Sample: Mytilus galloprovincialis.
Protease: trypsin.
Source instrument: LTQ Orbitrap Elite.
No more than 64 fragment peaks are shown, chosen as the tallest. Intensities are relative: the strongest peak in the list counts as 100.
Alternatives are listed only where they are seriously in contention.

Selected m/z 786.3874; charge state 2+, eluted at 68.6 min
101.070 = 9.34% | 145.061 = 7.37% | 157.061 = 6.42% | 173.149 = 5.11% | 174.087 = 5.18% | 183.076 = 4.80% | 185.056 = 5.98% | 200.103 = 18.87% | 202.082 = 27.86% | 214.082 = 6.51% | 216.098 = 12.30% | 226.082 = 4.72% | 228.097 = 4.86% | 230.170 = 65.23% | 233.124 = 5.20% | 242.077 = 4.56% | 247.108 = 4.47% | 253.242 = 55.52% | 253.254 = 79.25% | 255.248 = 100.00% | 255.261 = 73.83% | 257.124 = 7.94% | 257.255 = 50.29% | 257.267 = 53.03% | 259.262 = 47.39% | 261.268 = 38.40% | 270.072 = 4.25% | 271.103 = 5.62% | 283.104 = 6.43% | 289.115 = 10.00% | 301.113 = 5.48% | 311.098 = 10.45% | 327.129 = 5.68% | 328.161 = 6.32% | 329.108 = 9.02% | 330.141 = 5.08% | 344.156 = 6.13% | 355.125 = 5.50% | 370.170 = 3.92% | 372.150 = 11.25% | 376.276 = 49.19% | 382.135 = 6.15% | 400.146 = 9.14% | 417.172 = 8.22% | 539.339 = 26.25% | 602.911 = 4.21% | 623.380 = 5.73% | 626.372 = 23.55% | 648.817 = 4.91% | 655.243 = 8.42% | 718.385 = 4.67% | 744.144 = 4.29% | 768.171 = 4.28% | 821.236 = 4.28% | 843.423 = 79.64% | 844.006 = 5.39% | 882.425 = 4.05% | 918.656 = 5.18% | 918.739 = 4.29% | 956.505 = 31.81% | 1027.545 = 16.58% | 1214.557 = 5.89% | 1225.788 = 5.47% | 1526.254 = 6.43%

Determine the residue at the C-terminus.
K (lysine).

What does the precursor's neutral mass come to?
Take the m/z, subtract 1.00728, multiply what remains by 2, and you get 1570.760 Da.

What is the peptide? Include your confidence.
SNSGAQAIGC(cam)SYK(tmt) 99%

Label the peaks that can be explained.
101.070 imm Q; 174.087 a2; 185.056 b2-NH3; 202.082 b2; 216.098 internal SGA; 230.170 tag ion; 257.124 internal GAQ; 271.103 b3-H2O; 289.115 b3; 328.161 internal GAQA; 329.108 b4-NH3; 330.141 internal NSGA; 344.156 internal SGAQ; 376.276 y1; 400.146 b5-NH3; 417.172 b5; 539.339 y2; 626.372 y3; 843.423 y5; 956.505 y6; 1027.545 y7